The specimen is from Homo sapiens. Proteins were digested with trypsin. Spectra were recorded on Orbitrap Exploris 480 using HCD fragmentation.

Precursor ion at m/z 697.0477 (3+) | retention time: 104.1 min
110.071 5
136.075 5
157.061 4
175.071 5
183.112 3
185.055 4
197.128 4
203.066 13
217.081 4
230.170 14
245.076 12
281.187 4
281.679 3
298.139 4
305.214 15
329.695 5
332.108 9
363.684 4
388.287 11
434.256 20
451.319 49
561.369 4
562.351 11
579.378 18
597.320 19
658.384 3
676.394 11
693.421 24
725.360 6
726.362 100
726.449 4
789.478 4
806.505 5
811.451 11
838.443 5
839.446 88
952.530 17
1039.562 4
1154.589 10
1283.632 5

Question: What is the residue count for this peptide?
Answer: Its length is 12 residues.

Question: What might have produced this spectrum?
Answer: (tmtpro)-EYELLSDELNQK(tmtpro) (confident, 99%)

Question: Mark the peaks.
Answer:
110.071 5 n/a
136.075 5 imm Y
157.061 4 n/a
175.071 5 int. SD-28
183.112 3 n/a
185.055 4 int. SD-18
197.128 4 n/a
203.066 13 int. SD
217.081 4 int. DE-28
230.170 14 n/a
245.076 12 int. DE
281.187 4 n/a
281.679 3 y2-17^2+
298.139 4 n/a
305.214 15 intact tag
329.695 5 n/a
332.108 9 int. SDE
363.684 4 n/a
388.287 11 n/a
434.256 20 b1
451.319 49 y1
561.369 4 y2-18
562.351 11 y2-17
579.378 18 y2
597.320 19 b2
658.384 3 n/a
676.394 11 y3-17
693.421 24 y3
725.360 6 n/a
726.362 100 b3
726.449 4 n/a
789.478 4 y4-17
806.505 5 y4
811.451 11 a4
838.443 5 n/a
839.446 88 b4
952.530 17 b5
1039.562 4 b6
1154.589 10 b7
1283.632 5 b8

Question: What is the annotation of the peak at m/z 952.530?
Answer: Assignment for m/z 952.530: b5, i.e. the first 5 residues (EYELL), charge 1+.

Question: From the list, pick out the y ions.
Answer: y1, y2, y3 and y4.

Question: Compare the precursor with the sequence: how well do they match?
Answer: Error in ppm: -1.1 (calculated m/z 697.0485).

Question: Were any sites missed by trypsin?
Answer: There are none.